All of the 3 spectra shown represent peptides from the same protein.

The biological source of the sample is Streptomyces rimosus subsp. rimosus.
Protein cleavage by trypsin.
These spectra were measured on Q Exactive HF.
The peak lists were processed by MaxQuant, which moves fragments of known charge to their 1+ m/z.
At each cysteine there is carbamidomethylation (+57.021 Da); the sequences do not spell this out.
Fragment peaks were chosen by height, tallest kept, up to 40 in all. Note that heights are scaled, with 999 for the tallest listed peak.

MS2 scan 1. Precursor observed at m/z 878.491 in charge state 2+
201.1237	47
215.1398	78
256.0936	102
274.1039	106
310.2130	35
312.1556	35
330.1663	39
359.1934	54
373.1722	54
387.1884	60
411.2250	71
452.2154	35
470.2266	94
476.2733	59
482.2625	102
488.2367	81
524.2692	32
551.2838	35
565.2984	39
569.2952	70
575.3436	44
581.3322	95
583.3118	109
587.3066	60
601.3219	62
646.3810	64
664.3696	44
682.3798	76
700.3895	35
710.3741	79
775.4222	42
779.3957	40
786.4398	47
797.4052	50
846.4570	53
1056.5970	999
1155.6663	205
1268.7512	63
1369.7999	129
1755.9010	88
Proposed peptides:
#1 GTDITLVPLAEAVESLK - 99%
Fragment ions:
201.1237	SL internal
215.1398	IT internal
256.0936	b3-H2O
274.1039	b3
310.2130	LVP internal
312.1556	TDI-H2O internal
330.1663	TDI internal
359.1934	a4
387.1884	b4
411.2250	PLAE internal
470.2266	b5-H2O
476.2733	y4
482.2625	PLAEA internal
488.2367	b5
575.3436	y5
581.3322	PLAEAV internal
583.3118	b6-H2O
601.3219	b6
646.3810	y6
682.3798	b7-H2O
700.3895	b7
775.4222	y7
846.4570	y8
1056.5970	y10
1155.6663	y11
1268.7512	y12
1369.7999	y13

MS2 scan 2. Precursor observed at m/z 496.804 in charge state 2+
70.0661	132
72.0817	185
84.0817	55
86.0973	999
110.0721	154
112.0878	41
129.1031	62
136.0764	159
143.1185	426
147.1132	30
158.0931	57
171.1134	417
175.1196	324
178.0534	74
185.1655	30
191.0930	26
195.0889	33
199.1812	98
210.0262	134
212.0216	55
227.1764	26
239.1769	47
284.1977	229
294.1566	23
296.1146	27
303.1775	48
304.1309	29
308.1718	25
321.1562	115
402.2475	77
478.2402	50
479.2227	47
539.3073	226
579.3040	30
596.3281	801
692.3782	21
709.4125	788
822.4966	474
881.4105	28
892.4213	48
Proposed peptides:
#1 AVILGHVQR - 99%
Fragment ions:
72.0817	V immonium
86.0973	L/I immonium
110.0721	H immonium
112.0878	R-NH3 immonium
143.1185	a2
158.0931	y1-NH3
171.1134	b2
175.1196	y1
195.0889	GH internal
199.1812	IL-CO internal
227.1764	IL internal
284.1977	b3
294.1566	GHV internal
303.1775	y2
308.1718	LGH internal
402.2475	y3
539.3073	y4
579.3040	y5-NH3
596.3281	y5
709.4125	y6
822.4966	y7

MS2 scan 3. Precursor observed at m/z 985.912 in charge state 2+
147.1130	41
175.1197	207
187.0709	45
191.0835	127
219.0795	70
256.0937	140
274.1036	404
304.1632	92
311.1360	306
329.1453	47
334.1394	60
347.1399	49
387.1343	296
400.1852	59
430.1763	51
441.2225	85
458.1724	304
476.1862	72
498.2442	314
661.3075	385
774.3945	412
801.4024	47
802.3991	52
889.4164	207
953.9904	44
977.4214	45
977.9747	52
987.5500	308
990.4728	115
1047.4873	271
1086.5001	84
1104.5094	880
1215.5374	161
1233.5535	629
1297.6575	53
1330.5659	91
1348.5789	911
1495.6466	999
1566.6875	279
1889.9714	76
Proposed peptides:
#1 EGSMAFDEGGTDIYGHER - 99%
Fragment ions:
175.1197	y1
187.0709	b2
191.0835	SM-CO internal
219.0795	SM internal
256.0937	b3-H2O
274.1036	b3
304.1632	y2
334.1394	AFD internal
347.1399	GSMA internal
387.1343	b4-H2O
441.2225	y3
458.1724	b5-H2O
476.1862	b5
498.2442	y4
661.3075	y5
774.3945	y6
889.4164	y7
990.4728	y8
1047.4873	y9
1086.5001	y10-H2O
1104.5094	y10
1215.5374	y11-H2O
1233.5535	y11
1330.5659	y12-H2O
1348.5789	y12
1495.6466	y13
1566.6875	y14

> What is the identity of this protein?
ATP-dependent 6-phosphofructokinase (pfkA2, A0ABY3ZCT0).

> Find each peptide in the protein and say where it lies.
EGSMAFDEGGTDIYGHER (228-245), AVILGHVQR (267-275), GTDITLVPLAEAVESLK (311-327).

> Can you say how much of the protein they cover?
The peptides cover 44 of the 341 residues, i.e. 13%.